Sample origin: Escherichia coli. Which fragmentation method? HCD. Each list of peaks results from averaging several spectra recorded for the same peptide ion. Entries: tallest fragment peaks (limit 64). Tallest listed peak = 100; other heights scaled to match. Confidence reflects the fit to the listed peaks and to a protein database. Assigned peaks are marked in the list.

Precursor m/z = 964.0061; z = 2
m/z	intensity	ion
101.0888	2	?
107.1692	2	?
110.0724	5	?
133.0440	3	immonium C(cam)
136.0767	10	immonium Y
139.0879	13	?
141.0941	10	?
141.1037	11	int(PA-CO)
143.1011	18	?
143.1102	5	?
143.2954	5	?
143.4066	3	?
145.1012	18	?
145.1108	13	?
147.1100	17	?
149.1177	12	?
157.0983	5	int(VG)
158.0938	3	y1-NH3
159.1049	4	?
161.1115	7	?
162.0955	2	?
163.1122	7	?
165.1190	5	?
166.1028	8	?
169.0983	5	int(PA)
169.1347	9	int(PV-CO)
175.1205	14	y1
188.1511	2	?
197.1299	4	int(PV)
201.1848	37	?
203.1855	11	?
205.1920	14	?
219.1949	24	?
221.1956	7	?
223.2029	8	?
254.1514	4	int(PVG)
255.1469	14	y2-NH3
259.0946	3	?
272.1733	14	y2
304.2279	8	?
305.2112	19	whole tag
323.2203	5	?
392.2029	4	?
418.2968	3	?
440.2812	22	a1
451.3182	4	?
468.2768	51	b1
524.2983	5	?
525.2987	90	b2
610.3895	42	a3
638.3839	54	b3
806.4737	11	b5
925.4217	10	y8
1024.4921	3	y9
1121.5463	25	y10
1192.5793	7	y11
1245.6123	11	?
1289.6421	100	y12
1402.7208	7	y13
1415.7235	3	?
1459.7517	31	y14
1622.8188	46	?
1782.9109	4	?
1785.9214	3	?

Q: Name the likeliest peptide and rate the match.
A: (itraq8)-YGLPAPVGYAC(cam)TTPR
Est. probability: 99%

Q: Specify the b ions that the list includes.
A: b1, b2, b3 and b5.

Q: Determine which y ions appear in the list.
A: y1, y2, y8, y9, y10, y11, y12, y13 and y14.